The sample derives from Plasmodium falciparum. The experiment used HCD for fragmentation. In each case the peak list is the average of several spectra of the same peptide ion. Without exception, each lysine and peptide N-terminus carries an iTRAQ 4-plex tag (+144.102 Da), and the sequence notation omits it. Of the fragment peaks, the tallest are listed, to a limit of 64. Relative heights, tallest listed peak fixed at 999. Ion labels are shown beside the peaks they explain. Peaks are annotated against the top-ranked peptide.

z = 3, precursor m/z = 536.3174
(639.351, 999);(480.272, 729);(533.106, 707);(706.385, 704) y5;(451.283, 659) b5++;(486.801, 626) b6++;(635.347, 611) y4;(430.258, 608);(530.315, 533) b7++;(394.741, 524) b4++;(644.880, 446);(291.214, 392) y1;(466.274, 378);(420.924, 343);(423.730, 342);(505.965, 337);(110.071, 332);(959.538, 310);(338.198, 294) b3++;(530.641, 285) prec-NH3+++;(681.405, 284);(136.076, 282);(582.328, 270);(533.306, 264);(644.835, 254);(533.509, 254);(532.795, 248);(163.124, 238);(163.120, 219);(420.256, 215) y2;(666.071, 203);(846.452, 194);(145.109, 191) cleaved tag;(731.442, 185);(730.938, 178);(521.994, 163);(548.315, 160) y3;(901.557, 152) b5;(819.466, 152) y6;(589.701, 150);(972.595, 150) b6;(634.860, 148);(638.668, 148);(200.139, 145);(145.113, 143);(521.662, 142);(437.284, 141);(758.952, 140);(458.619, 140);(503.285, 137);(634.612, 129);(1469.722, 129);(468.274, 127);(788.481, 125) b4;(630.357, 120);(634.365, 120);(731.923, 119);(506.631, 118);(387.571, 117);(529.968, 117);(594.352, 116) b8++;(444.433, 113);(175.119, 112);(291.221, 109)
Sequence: KEELLASQEK - 0.99
Modifications: only the fixed ones; Molecular formula: C62[13C]9H123N16[15N]3O22; Calculated monoisotopic mass: 1605.9303 Da; Share of listed intensity explained: 34%; Bonds covered: 7 of 9; Stretches of unproven order: K1-E3